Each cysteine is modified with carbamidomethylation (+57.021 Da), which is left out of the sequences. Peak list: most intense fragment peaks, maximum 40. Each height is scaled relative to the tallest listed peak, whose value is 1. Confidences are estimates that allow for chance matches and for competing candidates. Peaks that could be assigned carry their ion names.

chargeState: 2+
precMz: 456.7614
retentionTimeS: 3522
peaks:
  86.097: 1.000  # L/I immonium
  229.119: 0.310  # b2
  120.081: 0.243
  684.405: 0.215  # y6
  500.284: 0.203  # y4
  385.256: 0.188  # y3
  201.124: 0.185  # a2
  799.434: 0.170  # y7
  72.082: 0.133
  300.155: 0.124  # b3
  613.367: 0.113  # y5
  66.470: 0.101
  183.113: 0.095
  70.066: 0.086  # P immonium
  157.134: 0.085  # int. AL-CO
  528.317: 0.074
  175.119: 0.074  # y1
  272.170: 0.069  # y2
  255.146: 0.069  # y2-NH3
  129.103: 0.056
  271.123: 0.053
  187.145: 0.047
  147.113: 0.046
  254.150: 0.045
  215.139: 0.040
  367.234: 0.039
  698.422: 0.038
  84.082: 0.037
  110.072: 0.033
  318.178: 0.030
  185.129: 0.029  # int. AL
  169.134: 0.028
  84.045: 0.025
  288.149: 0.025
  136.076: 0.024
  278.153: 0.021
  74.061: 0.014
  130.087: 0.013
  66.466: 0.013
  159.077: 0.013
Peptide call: LDALDLPR
Posterior probability: 99%
Other contenders: none close
Modified residues: none
Bond coverage: 7 of 7
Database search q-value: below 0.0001
Protein's organism: Paracoccus denitrificans
Measured neutral mass: 911.508 Da

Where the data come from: Sample from Paracoccus denitrificans PD1222. Sample details: strain: PD1222; material: cells; time: mid-exponential phase; extract: SDS lysate, tryptic peptides (SP3). Proteins were proteolysed with trypsin. Spectra from Q Exactive.